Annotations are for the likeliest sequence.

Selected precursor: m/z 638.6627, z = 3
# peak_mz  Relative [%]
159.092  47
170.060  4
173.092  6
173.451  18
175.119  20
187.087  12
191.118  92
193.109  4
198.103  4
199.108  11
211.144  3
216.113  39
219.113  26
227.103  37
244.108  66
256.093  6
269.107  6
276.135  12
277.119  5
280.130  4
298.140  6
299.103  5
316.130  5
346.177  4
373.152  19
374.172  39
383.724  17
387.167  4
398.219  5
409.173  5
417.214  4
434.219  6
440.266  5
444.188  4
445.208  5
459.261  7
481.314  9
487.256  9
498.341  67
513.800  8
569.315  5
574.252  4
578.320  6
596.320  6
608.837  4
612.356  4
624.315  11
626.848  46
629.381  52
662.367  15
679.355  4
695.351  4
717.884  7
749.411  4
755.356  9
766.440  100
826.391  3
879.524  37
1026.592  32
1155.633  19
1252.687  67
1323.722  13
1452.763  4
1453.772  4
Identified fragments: 159.092 [W immonium] | 175.119 [y1] | 191.118 [a2] | 199.108 [int. PE-28] | 211.144 [int. PL] | 216.113 [int. GW-28] | 219.113 [b2] | 227.103 [int. PE] | 244.108 [int. GW] | 269.107 [int. HM] | 276.135 [b3] | 277.119 [int. EF] | 280.130 [int. EAP-18] | 298.140 [int. EAP] | 316.130 [int. WE] | 373.152 [int. GWE] | 374.172 [int. PEF] | 383.724 [y6^2+] | 387.167 [int. WEA] | 398.219 [int. FIH] | 440.266 [y7^2+] | 444.188 [int. GWEA] | 445.208 [int. APEF] | 481.314 [y4-17] | 487.256 [int. PEFI] | 498.341 [y4] | 513.800 [y8^2+] | 569.315 [y9-18^2+] | 578.320 [y9^2+] | 612.356 [y5-17] | 624.315 [int. PEFIH] | 626.848 [y10^2+] | 629.381 [y5] | 662.367 [y11^2+] | 717.884 [y12-18^2+] | 749.411 [y6-17] | 755.356 [int. PEFIHM] | 766.440 [y6] | 879.524 [y7] | 1026.592 [y8] | 1155.633 [y9] | 1252.687 [y10] | 1323.722 [y11] | 1452.763 [y12] | 1453.772 [y12 isotope]
Shortlist: {"AFGWEAPEFIHMPLLR": 0.99}
Elemental formula: C92H132N22O21S
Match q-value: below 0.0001
Protein match: Glutamate--tRNA ligase (gltX, Q8RDZ8)
Organism: Fusobacterium nucleatum
Neutral mass: 1912.966 Da
Order not fixed by the main ion series: A1-F2, P13-L15

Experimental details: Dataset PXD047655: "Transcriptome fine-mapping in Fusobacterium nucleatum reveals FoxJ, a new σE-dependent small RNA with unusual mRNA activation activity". Material from Fusobacterium nucleatum subsp. nucleatum ATCC 23726 was analysed. Recorded for this sample: strain: ATCC 23726; material: cells; genome: NZ_CP028109.1. For digestion, trypsin was used. Instrument: Orbitrap Fusion; fragmentation: HCD.